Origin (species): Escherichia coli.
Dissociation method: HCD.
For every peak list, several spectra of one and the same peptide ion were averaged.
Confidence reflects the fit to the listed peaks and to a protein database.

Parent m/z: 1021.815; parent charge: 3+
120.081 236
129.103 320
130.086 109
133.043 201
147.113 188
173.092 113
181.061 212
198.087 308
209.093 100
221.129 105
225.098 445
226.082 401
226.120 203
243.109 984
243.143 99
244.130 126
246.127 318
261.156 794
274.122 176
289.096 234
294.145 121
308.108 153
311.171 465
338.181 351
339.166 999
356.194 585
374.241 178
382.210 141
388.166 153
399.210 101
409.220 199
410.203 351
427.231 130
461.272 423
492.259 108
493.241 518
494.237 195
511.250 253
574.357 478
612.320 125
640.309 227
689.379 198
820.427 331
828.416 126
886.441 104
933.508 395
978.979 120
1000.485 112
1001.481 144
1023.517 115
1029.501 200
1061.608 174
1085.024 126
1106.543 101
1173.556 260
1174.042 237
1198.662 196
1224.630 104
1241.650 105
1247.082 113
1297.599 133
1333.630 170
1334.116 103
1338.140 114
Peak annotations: 120.081 imm(F), 129.103 y1-H2O, 130.086 y1-NH3, 133.043 imm(C(cam)), 147.113 y1, 225.098 b2-H2O, 226.082 b2-NH3, 243.109 b2, 243.143 y2-H2O, 244.130 y2-NH3, 261.156 y2, 289.096 internal-C(cam)Q, 308.108 internal-FC(cam), 338.181 b3-H2O, 339.166 b3-NH3, 356.194 b3, 374.241 y3, 409.220 b4-H2O, 410.203 b4-NH3, 427.231 b4, 461.272 y4, 574.357 y5, 689.379 y6, 820.427 y7, 933.508 y8, 978.979 y16++, 1029.501 y17++, 1061.608 y9, 1085.024 y18-NH3++, 1173.556 y19++, 1174.042 y19++ isotope, 1198.662 y10, 1247.082 y20++
ID: QNLAT(carb)FC(cam)QTWDDENVHKLMDLSINK, almost certain
Modifications: carbamylation on T5 and carbamidomethylation on C7; Molecular formula: C131H203N37O44S2; Matched intensity: 66%; Cleavages seen: 17 of 24; Order taken from the database: Q1-N2, C7-Q8, W10-V15